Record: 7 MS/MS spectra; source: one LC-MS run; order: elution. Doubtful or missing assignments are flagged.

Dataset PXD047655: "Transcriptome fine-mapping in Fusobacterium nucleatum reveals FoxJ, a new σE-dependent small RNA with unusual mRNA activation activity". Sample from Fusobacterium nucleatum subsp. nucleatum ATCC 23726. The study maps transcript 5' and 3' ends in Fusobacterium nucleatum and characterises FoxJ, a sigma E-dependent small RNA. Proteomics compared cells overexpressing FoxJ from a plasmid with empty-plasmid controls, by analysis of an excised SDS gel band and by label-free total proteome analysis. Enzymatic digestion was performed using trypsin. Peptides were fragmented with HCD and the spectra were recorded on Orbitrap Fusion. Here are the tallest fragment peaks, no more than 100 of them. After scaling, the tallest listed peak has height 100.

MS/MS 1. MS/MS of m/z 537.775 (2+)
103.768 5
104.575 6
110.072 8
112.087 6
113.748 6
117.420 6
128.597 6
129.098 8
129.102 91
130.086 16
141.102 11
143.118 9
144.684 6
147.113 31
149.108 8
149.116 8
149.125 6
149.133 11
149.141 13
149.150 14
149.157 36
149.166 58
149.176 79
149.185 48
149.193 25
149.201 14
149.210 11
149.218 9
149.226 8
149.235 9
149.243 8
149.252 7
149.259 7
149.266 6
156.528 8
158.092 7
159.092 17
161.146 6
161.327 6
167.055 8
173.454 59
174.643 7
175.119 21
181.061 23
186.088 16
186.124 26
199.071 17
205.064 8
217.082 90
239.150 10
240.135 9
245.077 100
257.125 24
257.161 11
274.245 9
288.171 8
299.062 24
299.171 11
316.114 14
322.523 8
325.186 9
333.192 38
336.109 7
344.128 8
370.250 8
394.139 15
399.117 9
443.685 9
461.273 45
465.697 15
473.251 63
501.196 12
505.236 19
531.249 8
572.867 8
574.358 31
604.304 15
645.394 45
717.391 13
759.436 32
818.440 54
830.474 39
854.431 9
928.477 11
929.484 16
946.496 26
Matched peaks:
147.113 y1
461.273 y3
574.358 y4
645.394 y5
759.436 y6
830.474 y7
245.077 b2
316.114 b3
501.196 b5
129.102 y1-H2O
130.086 y1-NH3
217.082 a2
257.125 ANA internal
299.171 NAI internal
Call: DEANAIK[+57.0215]EK - 60% / DEANAIKE[+57.0215]K - 15% / none of these - 25%
Localization is not certain.

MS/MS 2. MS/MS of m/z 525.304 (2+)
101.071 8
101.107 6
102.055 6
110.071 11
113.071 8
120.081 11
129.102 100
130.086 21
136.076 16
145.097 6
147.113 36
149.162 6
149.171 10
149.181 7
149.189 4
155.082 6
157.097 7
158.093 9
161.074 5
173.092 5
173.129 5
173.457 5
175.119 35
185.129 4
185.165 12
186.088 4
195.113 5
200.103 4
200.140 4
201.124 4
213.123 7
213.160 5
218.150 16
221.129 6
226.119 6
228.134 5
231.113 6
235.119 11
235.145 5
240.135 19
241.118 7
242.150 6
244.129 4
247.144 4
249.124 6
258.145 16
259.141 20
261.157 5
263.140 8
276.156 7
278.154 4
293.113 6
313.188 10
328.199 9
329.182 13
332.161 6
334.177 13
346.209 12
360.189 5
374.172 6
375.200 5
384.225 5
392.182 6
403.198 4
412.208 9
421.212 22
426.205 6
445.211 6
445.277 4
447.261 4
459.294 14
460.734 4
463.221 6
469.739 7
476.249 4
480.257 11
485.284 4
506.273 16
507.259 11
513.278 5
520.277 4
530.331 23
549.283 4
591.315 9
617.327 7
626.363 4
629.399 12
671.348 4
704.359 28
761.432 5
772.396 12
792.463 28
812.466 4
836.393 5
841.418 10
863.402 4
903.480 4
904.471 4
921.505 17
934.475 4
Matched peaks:
147.113 y1
218.150 y2
346.209 y3
459.294 y4
530.331 y5
629.399 y6
792.463 y7
921.505 y8
258.145 b2
421.212 b3
520.277 b4
591.315 b5
129.102 y1-H2O
130.086 y1-NH3
200.140 y2-H2O
201.124 y2-NH3
328.199 y3-H2O
329.182 y3-NH3
904.471 y8-NH3
240.135 b2-H2O
241.118 b2-NH3
403.198 b3-H2O
101.107 a1
313.188 ALQ internal
334.177 YVA internal
374.172 EYV-H2O internal
384.225 ALQA internal
392.182 EYV internal
447.261 YVAL internal
463.221 EYVA internal
101.071 imm. Q
102.055 imm. E
136.076 imm. Y
Call: KEYVALQAK - 99%
PTMs: none | Organism: Fusobacterium nucleatum | Cleavage: one end was not made by the enzyme | Order taken from the database: none

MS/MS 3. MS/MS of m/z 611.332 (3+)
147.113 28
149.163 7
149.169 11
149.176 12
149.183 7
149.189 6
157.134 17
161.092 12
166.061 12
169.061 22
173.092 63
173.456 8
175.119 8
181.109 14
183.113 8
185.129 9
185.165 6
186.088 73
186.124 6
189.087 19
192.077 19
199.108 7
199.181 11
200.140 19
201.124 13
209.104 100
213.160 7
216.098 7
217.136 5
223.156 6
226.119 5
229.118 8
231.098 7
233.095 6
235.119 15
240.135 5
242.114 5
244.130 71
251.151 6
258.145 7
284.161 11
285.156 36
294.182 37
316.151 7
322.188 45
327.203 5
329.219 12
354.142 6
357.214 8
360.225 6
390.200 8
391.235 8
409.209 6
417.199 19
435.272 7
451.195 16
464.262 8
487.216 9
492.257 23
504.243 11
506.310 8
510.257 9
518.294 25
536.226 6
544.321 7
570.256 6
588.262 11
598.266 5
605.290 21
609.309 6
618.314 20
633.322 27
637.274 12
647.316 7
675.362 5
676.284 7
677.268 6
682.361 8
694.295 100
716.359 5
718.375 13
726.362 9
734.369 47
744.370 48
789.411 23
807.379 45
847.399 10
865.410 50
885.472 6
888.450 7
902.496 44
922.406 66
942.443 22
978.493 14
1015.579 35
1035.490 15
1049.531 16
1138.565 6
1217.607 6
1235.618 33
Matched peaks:
147.113 y1
294.182 y2
409.209 y3
510.257 y4
647.316 y5
744.370 y6
1138.565 y10
1235.618 y11
618.314 y11++
682.361 y12++
186.088 b2
285.156 b3
726.362 y6-H2O
1217.607 y11-H2O
609.309 y11-H2O++
169.061 b2-NH3
Call: GQVLAKPGSIHPHTN[+0.9840]FK - 99%
PTMs: deamidation on N15 | Organism: Fusobacterium nucleatum | Order taken from the database: G1-Q2, L4-A5, G8-H11

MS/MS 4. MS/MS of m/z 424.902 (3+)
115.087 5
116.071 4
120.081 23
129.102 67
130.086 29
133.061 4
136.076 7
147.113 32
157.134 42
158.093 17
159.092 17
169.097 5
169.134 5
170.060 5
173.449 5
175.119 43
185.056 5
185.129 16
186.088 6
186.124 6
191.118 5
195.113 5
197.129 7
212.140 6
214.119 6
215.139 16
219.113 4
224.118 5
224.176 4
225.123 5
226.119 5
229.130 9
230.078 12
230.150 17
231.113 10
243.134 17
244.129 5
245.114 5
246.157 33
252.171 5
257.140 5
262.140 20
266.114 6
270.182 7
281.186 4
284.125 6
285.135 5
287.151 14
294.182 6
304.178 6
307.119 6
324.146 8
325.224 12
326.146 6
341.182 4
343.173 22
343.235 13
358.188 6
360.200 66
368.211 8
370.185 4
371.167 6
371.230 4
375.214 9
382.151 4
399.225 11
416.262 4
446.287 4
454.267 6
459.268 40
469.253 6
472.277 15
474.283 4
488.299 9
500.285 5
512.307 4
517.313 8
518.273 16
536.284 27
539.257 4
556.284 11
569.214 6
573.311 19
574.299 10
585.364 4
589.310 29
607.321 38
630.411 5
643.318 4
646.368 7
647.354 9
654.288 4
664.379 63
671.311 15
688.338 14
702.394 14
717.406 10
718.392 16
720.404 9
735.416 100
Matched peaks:
175.119 y1
246.157 y2
360.200 y3
459.268 y4
573.311 y5
688.338 y6
230.150 b2
343.235 b3
472.277 b4
585.364 b5
158.093 y1-NH3
229.130 y2-NH3
343.173 y3-NH3
556.284 y5-NH3
671.311 y6-NH3
212.140 b2-H2O
325.224 b3-H2O
454.267 b4-H2O
371.230 KLE internal
Call: TKLELN[+0.9840]NVNAR - 80% / TKLELNN[+0.9840]VNAR - 20%
Localization is not certain.
Organism: Fusobacterium nucleatum

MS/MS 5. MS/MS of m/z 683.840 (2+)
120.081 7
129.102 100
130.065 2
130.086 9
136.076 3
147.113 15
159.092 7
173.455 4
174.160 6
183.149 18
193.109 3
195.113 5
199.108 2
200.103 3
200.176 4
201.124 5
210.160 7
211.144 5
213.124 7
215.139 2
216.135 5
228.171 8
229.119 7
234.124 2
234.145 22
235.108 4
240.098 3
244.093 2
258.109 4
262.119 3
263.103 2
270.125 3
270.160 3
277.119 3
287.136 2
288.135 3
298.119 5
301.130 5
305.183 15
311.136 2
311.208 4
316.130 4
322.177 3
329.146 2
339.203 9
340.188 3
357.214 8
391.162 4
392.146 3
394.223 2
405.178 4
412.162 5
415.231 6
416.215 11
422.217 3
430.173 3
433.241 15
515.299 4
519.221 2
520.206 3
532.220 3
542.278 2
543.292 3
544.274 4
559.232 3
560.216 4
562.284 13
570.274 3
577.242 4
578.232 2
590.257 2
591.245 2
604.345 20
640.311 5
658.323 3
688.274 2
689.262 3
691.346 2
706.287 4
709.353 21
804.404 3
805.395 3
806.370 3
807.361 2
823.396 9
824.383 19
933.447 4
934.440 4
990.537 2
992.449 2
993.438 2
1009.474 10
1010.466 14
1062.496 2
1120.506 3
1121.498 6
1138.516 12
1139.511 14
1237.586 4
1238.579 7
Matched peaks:
147.113 y1
234.145 y2
305.183 y3
433.241 y4
562.284 y5
709.353 y6
824.383 y7
1010.466 y8
1139.511 y9
1238.579 y10
228.171 b2
357.214 b3
543.292 b4
658.323 b5
805.395 b6
934.440 b7
1062.496 b8
129.102 y1-H2O
130.086 y1-NH3
216.135 y2-H2O
415.231 y4-H2O
416.215 y4-NH3
544.274 y5-H2O
691.346 y6-H2O
806.370 y7-H2O
807.361 y7-NH3
992.449 y8-H2O
993.438 y8-NH3
1121.498 y9-H2O
210.160 b2-H2O
211.144 b2-NH3
339.203 b3-H2O
340.188 b3-NH3
640.311 b5-H2O
200.176 a2
515.299 a4
200.103 QA internal
201.124 VE-CO internal
229.119 VE internal
235.108 N[+0.9840]F-CO internal
240.098 EQ-H2O internal
258.109 EQ internal
263.103 N[+0.9840]F internal
277.119 FE internal
287.136 QAS internal
288.135 EW-CO internal
298.119 EW-H2O internal
311.136 EQA-H2O internal
316.130 EW internal
329.146 EQA internal
392.146 N[+0.9840]FE internal
405.178 FEQ internal
520.206 N[+0.9840]FEQ internal
120.081 imm. F
159.092 imm. W
Call: KVEWN[+0.9840]FEQASK - 75% / KVEWNFEQASK via the M+1 peak - 25%
Either deamidation, or the instrument picked a heavier isotope.
Organism: Fusobacterium nucleatum

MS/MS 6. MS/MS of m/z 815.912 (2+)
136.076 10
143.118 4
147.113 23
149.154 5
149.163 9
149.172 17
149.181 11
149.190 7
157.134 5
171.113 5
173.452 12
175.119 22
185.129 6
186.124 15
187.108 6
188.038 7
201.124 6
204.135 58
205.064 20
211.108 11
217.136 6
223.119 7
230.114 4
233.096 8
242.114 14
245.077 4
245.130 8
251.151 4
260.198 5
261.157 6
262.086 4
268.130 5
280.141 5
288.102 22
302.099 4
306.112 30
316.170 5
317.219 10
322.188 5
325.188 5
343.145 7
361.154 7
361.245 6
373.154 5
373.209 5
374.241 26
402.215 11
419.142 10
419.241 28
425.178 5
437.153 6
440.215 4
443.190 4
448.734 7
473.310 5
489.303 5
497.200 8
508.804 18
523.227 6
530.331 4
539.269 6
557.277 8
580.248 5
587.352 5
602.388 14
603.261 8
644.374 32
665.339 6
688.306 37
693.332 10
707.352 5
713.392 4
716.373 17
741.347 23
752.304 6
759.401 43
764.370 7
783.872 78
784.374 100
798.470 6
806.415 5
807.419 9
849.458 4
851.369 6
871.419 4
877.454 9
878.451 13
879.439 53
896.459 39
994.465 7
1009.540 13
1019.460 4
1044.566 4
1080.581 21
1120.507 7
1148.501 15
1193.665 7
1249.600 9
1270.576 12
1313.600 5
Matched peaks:
147.113 y1
204.135 y2
317.219 y3
374.241 y4
473.310 y5
530.331 y6
587.352 y7
644.374 y8
759.401 y9
896.459 y10
448.734 y10++
1009.540 y11
1080.581 y12
1193.665 y13
205.064 b2
306.112 b3
437.153 b4
871.419 b8
1313.600 b14
186.124 y2-H2O
187.108 y2-NH3
879.439 y10-NH3
242.114 b3-CH4SO
288.102 b3-H2O
373.154 b4-CH4SO
419.142 b4-H2O
557.277 b6-CH4SO
603.261 b6-H2O
807.419 b8-CH4SO
1249.600 b14-CH4SO
316.170 MIA internal
322.188 ALH internal
Call: GM[+15.9949]TMIALHN[+0.9840]GGGVGIGK via the M+1 peak - 90%
PTMs: oxidation on M2 and deamidation on N9 | Organism: Fusobacterium nucleatum | Order taken from the database: G1-M2

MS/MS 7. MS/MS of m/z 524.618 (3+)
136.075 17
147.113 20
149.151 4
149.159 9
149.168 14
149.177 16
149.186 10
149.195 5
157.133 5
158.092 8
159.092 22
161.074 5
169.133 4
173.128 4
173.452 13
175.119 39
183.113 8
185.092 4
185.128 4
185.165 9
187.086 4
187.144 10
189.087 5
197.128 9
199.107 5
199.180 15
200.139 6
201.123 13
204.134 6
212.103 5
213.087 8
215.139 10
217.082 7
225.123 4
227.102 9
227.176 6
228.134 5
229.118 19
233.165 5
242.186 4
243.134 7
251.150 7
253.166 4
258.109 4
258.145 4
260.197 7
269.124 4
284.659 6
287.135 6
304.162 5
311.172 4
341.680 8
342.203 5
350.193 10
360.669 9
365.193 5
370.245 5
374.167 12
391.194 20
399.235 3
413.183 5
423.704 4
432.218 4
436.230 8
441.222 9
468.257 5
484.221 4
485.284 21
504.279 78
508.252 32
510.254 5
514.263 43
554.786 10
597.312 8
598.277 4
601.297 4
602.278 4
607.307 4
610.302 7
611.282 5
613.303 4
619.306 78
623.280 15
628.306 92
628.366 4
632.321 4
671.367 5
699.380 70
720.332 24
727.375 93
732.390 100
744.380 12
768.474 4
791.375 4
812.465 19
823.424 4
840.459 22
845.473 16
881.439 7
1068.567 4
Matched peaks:
175.119 y1
304.162 y2
391.194 y3
504.279 y4
619.306 y5
732.390 y6
845.473 y7
399.235 b3
514.263 b4
628.306 b5
727.375 b6
840.459 b7
1068.567 b9
158.092 y1-NH3
287.135 y2-NH3
374.167 y3-NH3
601.297 y5-H2O
602.278 y5-NH3
253.166 b2-NH3
610.302 b5-H2O
611.282 b5-NH3
699.380 a6
812.465 a7
173.128 IS-CO internal
183.113 IS-H2O internal
189.087 SE-CO internal
199.180 II-CO internal
201.123 IS internal
217.082 SE internal
227.176 II internal
229.118 ID internal
342.203 IID internal
Call: IREN[+0.9840]NVIIDISER - 95%
PTMs: deamidation on N4 | Organism: Fusobacterium nucleatum | Order taken from the database: I1-E3